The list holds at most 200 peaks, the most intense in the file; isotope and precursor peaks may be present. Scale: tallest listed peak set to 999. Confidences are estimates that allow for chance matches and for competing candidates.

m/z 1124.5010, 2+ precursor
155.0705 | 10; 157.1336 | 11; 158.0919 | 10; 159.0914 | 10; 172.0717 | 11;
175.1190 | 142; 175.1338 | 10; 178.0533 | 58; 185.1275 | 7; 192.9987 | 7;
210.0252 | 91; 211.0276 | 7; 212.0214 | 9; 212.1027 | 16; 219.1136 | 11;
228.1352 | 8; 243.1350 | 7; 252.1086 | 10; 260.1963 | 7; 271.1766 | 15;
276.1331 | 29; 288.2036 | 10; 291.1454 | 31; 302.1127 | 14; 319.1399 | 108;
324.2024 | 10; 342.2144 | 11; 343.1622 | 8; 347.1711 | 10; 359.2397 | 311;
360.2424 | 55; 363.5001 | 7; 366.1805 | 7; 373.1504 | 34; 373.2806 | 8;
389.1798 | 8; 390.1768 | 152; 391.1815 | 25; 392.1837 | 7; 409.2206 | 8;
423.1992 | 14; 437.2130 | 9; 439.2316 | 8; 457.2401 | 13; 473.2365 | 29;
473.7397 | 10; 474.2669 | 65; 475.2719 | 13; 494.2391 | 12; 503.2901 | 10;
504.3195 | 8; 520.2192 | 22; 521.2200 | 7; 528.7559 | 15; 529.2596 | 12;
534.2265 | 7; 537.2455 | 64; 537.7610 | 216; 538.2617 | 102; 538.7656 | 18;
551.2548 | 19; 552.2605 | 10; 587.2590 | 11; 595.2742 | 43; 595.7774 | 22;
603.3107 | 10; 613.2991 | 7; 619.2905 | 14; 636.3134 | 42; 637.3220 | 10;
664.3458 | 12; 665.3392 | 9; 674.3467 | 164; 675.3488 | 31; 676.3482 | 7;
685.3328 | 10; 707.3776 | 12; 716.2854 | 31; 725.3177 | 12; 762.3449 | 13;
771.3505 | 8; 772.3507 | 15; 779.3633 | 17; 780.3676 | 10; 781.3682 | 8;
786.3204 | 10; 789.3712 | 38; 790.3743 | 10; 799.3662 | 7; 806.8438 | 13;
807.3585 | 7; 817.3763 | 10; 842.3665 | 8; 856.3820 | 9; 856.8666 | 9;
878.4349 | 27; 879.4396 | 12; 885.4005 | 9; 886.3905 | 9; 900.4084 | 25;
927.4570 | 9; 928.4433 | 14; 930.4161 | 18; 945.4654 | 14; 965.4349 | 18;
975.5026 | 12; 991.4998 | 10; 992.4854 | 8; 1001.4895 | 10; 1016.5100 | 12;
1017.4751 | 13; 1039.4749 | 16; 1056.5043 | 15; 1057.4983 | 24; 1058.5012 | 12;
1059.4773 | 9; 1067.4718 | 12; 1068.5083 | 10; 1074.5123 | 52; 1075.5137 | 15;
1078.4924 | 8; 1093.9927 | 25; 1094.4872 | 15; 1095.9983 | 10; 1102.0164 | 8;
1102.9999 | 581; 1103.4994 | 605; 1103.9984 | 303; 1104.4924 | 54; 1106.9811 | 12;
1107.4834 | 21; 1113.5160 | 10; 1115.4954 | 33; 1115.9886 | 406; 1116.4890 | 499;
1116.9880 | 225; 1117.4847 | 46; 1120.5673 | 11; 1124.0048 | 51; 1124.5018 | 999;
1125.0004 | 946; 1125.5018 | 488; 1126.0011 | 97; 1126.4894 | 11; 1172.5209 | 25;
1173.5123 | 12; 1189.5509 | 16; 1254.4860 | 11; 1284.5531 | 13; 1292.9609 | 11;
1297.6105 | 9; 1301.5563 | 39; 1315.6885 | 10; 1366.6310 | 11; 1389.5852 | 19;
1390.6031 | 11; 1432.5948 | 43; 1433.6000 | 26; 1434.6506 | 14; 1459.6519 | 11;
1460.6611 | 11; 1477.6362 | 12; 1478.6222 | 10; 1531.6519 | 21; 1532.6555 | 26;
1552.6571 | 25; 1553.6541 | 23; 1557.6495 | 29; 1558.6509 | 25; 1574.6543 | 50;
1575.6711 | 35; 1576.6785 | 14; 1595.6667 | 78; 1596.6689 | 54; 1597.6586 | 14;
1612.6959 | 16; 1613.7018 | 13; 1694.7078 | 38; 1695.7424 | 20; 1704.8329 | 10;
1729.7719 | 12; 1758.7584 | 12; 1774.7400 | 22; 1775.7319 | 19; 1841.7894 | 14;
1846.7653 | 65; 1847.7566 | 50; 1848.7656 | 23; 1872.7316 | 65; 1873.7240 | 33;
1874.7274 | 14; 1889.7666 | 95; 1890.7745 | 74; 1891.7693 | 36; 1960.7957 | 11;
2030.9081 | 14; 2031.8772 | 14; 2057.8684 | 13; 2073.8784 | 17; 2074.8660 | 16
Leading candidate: (+43.01)-AGFAFVYMEDERDAEDAIR - likely
Measured neutral mass: 2246.987 Da
Assignments: 175.12 is y1, 288.20 is y2, 359.24 is y3, 474.27 is y4, 603.31 is y5, 674.35 is y6, 789.37 is y7, 945.47 is y8, 1074.51 is y9, 537.76 is y9++, 1189.55 is y10, 595.27 is y10++, 725.32 is y12++, 1612.70 is y13, 806.84 is y13++, 856.38 is y14++, 965.43 is y16++, 1067.47 is y18++, 172.07 is b2, 319.14 is b3, 390.18 is b4, 537.25 is b5, 636.31 is b6, 930.42 is b8, 1574.65 is b13, 1774.74 is b15, 1889.77 is b16, 1960.80 is b17, 2073.88 is b18, 158.09 is y1-NH3, 271.18 is y2-NH3, 342.21 is y3-NH3, 457.24 is y4-NH3, 772.35 is y7-NH3, 927.46 is y8-H2O, 928.44 is y8-NH3, 1056.50 is y9-H2O, 1057.50 is y9-NH3, 528.76 is y9-H2O++, 1172.52 is y10-NH3, 1301.56 is y11-NH3, 1432.59 is y12-NH3, 1595.67 is y13-NH3, 1841.79 is y15-NH3, 1872.73 is b16-NH3, 291.15 is a3, 1115.50 is prec-H2O++, 1115.99 is prec-NH3++, 1124.50 is prec++, 157.13 is internal AI-CO, 185.13 is internal AI, 219.11 is internal FA, 276.13 is internal GFA, 366.18 is internal FAF, 423.20 is internal GFAF, 360.24 is y3 isotope, 391.18 is b4 isotope, 392.18 is b4 2nd isotope, 475.27 is y4 isotope, 529.26 is y9-H2O++ isotope, 538.26 is y9++ isotope, 538.77 is y9++ 2nd isotope, 595.78 is y10++ isotope, 637.32 is b6 isotope, 675.35 is y6 isotope, 676.35 is y6 2nd isotope, 790.37 is y7 isotope, 1058.50 is y9-NH3 isotope, 1075.51 is y9 isotope, 1116.49 is prec-NH3++ isotope, 1116.99 is prec-NH3++ 2nd isotope, 1117.48 is prec-NH3++ 3rd isotope, 1125.00 is prec++ isotope, 1125.50 is prec++ 2nd isotope, 1126.00 is prec++ 3rd isotope, 1433.60 is y12-NH3 isotope, 1575.67 is b13 isotope, 1576.68 is b13 2nd isotope, 1596.67 is y13-NH3 isotope, 1597.66 is y13-NH3 2nd isotope, 1613.70 is y13 isotope, 1775.73 is b15 isotope, 1873.72 is b16-NH3 isotope, 1874.73 is b16-NH3 2nd isotope, 1890.77 is b16 isotope, 1891.77 is b16 2nd isotope, 2074.87 is b18 isotope

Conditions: The sample originates from Arabidopsis thaliana. Sample conditions: strain: Col-0; material: seedlings; time: 2 weeks old. Protease used: trypsin. The mass spectrometer used was Q Exactive, with HCD as the fragmentation method.